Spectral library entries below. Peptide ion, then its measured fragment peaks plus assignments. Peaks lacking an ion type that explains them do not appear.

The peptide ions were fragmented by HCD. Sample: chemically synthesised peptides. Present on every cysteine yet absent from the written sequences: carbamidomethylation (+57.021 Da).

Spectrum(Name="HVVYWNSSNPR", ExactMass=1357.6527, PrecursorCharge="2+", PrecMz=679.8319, x=np.array([110.071, 136.074, 209.139, 237.134, 272.172, 318.192, 336.202, 369.188, 499.273, 560.282, 674.313, 860.395, 1023.463, 1122.527, 1221.608]), height=np.array([37, 7, 82, 61, 6, 30, 14, 5, 5, 7, 10, 22, 44, 100, 24]), label=["immonium H", "immonium Y", "a2", "b2", "y2", "b3-H2O", "b3", "y3-NH3", "b4", "y5", "y6", "y7", "y8", "y9", "y10"])
Estimated confidence: 0.99

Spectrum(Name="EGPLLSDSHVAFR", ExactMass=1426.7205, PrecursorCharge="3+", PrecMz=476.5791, x=np.array([110.071, 120.080, 127.086, 155.081, 169.060, 173.128, 175.118, 183.149, 187.071, 199.179, 201.123, 203.066, 211.143, 225.097, 227.174, 266.113, 268.165, 315.179, 322.186, 324.226, 358.694, 379.196, 393.223, 414.558, 416.208, 427.158, 433.567, 450.718, 459.724, 492.290, 507.260, 516.266, 563.804, 572.807, 621.333, 629.351, 649.842, 716.381, 831.412, 918.439, 1031.526]), height=np.array([2, 2, 1, 1, 3, 1, 2, 7, 2, 2, 2, 2, 4, 2, 1, 33, 1, 8, 2, 1, 22, 14, 12, 29, 9, 4, 1, 7, 100, 14, 7, 76, 1, 12, 6, 4, 3, 4, 4, 7, 1]), label=["immonium H", "immonium F", "GP-CO internal", "GP internal", "b2-H2O", "LS-CO internal", "y1", "PL-CO internal", "b2", "LL-CO internal", "LS internal", "SD internal", "PL internal", "SH internal", "LL internal", "b3-H2O", "GPL internal", "y5^2+", "y2", "PLL internal", "y6^2+", "b4-H2O", "y3", "y11^3+", "y7^2+", "SDSH internal", "y12^3+", "y8-H2O^2+", "y8^2+", "y4", "y9-H2O^2+", "y9^2+", "y10-H2O^2+", "y10^2+", "y11^2+", "y5", "y12^2+", "y6", "y7", "y8", "y9"])
Estimated confidence: 0.99

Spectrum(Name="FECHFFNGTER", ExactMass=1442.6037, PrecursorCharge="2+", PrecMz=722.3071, x=np.array([102.054, 110.071, 120.081, 133.043, 175.118, 249.123, 257.138, 270.101, 277.118, 285.134, 287.134, 298.096, 304.161, 405.208, 437.147, 462.228, 495.233, 495.723, 504.236, 546.210, 556.193, 559.241, 574.205, 575.250, 575.741, 576.272, 584.252, 639.767, 648.774, 706.308, 713.303, 713.796, 852.397, 853.378, 868.343, 870.408, 982.381, 990.434, 1007.466, 1167.498, 1296.530]), height=np.array([2, 19, 16, 15, 16, 19, 5, 9, 15, 5, 2, 22, 3, 2, 15, 11, 2, 2, 37, 19, 2, 5, 13, 8, 12, 21, 45, 13, 11, 4, 3, 8, 3, 5, 3, 100, 2, 3, 41, 23, 2]), label=["immonium E", "immonium H", "immonium F", "immonium C(cam)", "y1", "a2", "HF-CO internal", "CH-CO internal", "b2", "HF internal", "y2-NH3", "CH internal", "y2", "y3", "b3", "y4", "y8-H2O^2+", "y8-NH3^2+", "y8^2+", "a4", "b4-H2O", "y5-NH3", "b4", "y9-H2O^2+", "y9-NH3^2+", "y5", "y9^2+", "y10-H2O^2+", "y10^2+", "y6-NH3", "precursor-H2O^2+", "precursor-NH3^2+", "y7-H2O", "y7-NH3", "b6", "y7", "b7", "y8-NH3", "y8", "y9", "y10"])
Estimated confidence: 0.99